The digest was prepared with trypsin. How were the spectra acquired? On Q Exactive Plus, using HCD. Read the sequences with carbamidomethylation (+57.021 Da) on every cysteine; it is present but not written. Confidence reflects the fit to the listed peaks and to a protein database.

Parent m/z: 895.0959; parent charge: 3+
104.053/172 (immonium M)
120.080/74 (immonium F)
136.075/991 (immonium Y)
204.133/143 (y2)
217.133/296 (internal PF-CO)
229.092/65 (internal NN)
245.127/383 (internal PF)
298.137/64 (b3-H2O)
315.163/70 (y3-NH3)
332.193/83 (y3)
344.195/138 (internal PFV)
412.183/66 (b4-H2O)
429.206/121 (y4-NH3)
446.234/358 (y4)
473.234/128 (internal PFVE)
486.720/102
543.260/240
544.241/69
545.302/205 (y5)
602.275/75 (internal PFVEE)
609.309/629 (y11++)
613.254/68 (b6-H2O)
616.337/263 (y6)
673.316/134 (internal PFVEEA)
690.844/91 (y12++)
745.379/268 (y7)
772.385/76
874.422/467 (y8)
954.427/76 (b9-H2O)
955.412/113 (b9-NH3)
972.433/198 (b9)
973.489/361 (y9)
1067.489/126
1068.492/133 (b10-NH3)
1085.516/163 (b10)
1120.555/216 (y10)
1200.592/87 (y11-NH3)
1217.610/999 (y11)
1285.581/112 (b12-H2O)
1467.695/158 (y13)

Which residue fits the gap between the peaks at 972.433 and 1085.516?
Gap: 113.083 | Match: leucine or isoleucine (L/I) | Residue mass: 113.084

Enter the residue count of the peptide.
Its length is 24 residues.

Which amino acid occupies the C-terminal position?
K (lysine).

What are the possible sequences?
* ESVNNSLNNLMSYPFVEEAVNQGK (prob. 99%)